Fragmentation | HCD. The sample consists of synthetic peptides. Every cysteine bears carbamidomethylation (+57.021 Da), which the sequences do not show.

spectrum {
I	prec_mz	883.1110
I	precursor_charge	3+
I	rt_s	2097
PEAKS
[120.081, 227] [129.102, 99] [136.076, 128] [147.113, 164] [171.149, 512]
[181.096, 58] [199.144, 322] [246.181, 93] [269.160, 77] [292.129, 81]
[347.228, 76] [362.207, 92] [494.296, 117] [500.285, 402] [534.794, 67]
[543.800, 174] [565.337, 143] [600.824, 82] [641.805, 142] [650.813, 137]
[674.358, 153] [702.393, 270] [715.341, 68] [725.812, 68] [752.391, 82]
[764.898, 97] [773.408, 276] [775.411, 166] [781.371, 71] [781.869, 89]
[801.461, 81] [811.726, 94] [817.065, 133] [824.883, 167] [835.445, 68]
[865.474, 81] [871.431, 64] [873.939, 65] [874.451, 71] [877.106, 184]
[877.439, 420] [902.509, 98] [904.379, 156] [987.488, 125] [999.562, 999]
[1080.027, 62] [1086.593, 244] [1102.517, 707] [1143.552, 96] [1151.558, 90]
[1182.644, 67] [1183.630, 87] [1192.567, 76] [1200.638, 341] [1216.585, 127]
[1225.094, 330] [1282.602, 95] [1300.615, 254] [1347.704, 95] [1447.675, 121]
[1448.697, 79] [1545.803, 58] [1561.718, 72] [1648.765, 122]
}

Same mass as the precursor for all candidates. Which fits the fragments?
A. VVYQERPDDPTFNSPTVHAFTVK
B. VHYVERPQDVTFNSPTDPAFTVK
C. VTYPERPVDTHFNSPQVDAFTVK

Answer: A (VVYQERPDDPTFNSPTVHAFTVK). Matched fragment ions of the b and y series: 32 for A, 5 for B and 5 for C.

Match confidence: confident, 99%
Fragment ions:
m/z 120.081: imm. F
m/z 129.102: y1-18
m/z 136.076: imm. Y
m/z 147.113: y1
m/z 171.149: a2
m/z 199.144: b2
m/z 246.181: y2
m/z 292.129: internal-YQ
m/z 347.228: y3
m/z 362.207: b3
m/z 494.296: y4
m/z 500.285: y9(2+)
m/z 534.794: y10-18(2+)
m/z 543.800: y10(2+)
m/z 565.337: y5
m/z 600.824: y11(2+)
m/z 641.805: b11-18(2+)
m/z 650.813: b11(2+)
m/z 674.358: y12(2+)
m/z 702.393: y6
m/z 715.341: b12-18(2+)
m/z 764.898: y14-17(2+)
m/z 773.408: y14(2+)
m/z 775.411: b6
m/z 781.371: b13(2+)
m/z 781.869: b13(2+) isotope
m/z 801.461: y7
m/z 817.065: y21(3+)
m/z 824.883: b14(2+)
m/z 877.106: p-18(3+)
m/z 877.439: p-17(3+)
m/z 902.509: y8
m/z 987.488: b8
m/z 999.562: y9
m/z 1086.593: y10
m/z 1102.517: b9
m/z 1143.552: y20(2+)
m/z 1192.567: b21-18(2+)
m/z 1200.638: y11
m/z 1216.585: y21-17(2+)
m/z 1225.094: y21(2+)
m/z 1282.602: b11-18
m/z 1300.615: b11
m/z 1347.704: y12
m/z 1447.675: b12
m/z 1545.803: y14
m/z 1561.718: b13
m/z 1648.765: b14